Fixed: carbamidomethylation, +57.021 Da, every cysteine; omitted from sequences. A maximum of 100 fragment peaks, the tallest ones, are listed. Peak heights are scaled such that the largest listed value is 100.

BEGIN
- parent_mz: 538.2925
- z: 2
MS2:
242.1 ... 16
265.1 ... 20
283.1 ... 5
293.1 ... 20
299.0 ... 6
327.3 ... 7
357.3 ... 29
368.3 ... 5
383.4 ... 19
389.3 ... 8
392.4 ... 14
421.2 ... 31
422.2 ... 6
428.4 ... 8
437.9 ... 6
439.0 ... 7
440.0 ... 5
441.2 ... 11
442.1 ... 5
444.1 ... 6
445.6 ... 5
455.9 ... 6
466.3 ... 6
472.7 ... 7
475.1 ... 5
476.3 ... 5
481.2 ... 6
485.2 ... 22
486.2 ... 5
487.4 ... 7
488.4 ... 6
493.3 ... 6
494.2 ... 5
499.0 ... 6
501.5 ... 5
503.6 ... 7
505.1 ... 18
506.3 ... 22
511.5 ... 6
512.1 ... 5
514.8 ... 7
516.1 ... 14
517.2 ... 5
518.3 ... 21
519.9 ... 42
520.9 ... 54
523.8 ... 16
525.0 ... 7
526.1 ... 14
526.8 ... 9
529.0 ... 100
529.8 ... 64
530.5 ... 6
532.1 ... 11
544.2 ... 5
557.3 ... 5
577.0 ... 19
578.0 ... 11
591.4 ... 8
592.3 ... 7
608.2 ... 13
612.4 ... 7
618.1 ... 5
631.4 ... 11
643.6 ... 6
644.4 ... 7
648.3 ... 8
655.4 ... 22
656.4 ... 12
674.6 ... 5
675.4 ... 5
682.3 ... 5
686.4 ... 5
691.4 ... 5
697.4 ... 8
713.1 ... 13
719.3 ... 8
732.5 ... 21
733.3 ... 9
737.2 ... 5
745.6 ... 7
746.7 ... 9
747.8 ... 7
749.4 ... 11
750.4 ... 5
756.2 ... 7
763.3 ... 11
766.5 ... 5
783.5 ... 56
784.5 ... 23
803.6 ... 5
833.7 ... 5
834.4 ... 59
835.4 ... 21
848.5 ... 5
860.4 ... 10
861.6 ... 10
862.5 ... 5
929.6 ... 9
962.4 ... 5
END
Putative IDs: {"YEQIGGAPLK": "99%"}
Formula: C49H78N12O15
Matched intensity: 36%
Backbone bonds with an ion: 6 of 9
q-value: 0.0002
From protein: threonine--tRNA ligase (KP509_13G009700, A0A8T2TF66)
Residues: 98-107
Species: Ceratopteris richardii
Assignments: 357.3: y3, 428.4: y4, 485.2: y5, 655.4: y7, 783.5: y8, 392.4: y8²⁺, 293.1: b2, 421.2: b3, 591.4: b5, 648.3: b6, 719.3: b7, 929.6: b9, 242.1: y2-H2O, 631.4: b6-NH3, 265.1: a2, 506.3: a4, 529.0: precursor-H2O²⁺, 422.2: b3 13C, 486.2: y5 13C, 656.4: y7 13C, 784.5: y8 13C

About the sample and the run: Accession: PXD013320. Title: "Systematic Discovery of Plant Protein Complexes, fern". Sample source (organism): Ceratopteris richardii. Peptides were produced with trypsin as the protease. Instrument of acquisition: Orbitrap Fusion. Expect fragment mass errors of up to 0.5 m/z.